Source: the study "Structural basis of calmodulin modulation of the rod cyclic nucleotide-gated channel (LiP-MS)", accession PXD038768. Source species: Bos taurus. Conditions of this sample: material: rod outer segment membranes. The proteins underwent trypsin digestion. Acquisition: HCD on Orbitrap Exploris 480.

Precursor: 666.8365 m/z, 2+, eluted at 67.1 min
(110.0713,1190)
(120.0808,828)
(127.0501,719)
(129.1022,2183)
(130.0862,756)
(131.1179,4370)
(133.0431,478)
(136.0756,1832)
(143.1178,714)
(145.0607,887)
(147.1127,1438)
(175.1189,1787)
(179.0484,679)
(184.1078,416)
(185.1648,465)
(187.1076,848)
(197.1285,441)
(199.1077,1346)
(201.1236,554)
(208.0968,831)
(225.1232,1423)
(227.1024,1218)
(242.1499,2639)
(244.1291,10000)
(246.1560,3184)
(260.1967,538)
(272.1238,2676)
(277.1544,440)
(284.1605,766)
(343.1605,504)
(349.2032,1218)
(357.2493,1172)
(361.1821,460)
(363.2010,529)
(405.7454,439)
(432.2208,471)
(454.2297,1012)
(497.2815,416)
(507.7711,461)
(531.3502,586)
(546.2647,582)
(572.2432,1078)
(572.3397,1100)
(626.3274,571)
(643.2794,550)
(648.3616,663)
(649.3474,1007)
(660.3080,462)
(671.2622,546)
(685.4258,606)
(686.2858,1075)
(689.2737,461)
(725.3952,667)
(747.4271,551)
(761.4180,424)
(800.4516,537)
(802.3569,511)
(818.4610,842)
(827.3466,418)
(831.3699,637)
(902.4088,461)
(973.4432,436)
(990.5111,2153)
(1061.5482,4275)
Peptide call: [+57.0215]-DVAGDASESALLK
Probability: 0.60
Runners-up: D[+57.0215]VAGDASESALLK (0.10)
Neutral mass: 1331.658 Da
Interpreted peaks under the best match: 129.1022 y1-H2O | 130.0862 y1-NH3 | 145.0607 a1 | 147.1127 y1 | 244.1291 a2 | 260.1967 y2 | 272.1238 b2 | 343.1605 b3 | 531.3502 y5 | 747.4271 y7 | 800.4516 y8-H2O | 818.4610 y8 | 990.5111 y10 | 1061.5482 y11